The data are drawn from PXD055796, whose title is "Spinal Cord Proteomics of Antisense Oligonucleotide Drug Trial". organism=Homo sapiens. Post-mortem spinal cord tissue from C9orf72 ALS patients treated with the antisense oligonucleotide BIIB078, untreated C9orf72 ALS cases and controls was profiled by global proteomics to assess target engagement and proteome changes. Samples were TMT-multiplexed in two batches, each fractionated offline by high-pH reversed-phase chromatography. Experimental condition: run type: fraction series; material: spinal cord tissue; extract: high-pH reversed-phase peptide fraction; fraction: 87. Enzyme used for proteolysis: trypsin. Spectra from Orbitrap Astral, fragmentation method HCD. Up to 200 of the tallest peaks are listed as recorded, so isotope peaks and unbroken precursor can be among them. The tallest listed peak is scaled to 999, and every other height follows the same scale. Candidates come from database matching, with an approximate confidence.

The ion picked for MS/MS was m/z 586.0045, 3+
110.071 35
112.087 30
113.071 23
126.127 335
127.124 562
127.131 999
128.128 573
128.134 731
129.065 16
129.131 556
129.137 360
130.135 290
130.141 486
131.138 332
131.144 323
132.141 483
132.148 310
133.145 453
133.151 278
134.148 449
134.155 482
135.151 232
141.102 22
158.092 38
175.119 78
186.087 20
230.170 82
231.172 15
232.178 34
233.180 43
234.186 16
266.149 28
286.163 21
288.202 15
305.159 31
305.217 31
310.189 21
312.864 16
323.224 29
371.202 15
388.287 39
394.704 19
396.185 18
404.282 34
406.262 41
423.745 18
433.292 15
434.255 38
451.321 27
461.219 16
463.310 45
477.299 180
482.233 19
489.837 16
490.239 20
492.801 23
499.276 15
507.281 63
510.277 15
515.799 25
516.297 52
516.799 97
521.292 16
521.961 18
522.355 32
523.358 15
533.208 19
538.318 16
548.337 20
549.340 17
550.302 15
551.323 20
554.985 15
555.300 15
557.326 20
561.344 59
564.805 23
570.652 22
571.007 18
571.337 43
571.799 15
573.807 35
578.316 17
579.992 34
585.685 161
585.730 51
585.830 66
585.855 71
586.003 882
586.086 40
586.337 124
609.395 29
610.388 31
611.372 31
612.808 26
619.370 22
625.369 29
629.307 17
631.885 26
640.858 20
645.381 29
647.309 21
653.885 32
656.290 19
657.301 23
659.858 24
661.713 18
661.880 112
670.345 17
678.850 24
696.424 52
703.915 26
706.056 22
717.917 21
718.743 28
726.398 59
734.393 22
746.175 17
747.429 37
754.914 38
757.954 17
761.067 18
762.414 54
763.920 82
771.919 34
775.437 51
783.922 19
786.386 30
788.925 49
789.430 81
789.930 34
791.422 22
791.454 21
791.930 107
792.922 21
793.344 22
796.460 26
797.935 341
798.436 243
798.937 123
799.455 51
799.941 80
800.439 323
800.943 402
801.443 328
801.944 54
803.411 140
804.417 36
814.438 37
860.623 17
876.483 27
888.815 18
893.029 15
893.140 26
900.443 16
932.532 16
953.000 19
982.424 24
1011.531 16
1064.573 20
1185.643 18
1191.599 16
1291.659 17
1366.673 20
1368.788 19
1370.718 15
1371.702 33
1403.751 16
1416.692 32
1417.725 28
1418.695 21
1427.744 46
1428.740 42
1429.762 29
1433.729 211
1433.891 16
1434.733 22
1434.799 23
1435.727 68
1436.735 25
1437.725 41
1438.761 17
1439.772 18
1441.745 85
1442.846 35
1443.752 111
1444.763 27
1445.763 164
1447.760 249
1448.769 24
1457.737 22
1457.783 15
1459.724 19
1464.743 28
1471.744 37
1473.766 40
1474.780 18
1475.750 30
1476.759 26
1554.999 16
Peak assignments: y1 175.119 | y7 803.411 | y9^2 661.880 | b1 434.255 | b2 521.292 | b3^2 477.299 | b5^2 561.344 | b6^2 625.369 | b7^2 653.885 | b8 1434.799 | b8^2 717.917 | b9^2 791.454 | y1-NH3 158.092 | y2-NH3 305.159 | y4-NH3 490.239 | y7-NH3 786.386 | b7-NH3^2 645.381 | a1 406.262 | parent-H2O^3 579.992 | parent^3 586.003 | imm. R-NH3 112.087 | cleaved tag 305.217 | tag reporter 126.127 | tag reporter 127.124 | tag reporter 127.131 | tag reporter 128.128 | tag reporter 128.134 | tag reporter 129.131 | tag reporter 129.137 | tag reporter 130.135 | tag reporter 130.141 | tag reporter 131.138 | tag reporter 131.144 | tag reporter 132.141 | tag reporter 132.148 | tag reporter 133.145 | tag reporter 133.151 | tag reporter 134.148 | tag reporter 134.155 | tag reporter 135.151 | parent^3 isotope 586.337 | y7 isotope 804.417
Top candidate: [TMTpro]-ESK[TMTpro]PAQGQFR [firm, 99%]
Calculated mass: 1754.9925 Da
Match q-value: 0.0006
Stretches of unproven order: P4-A5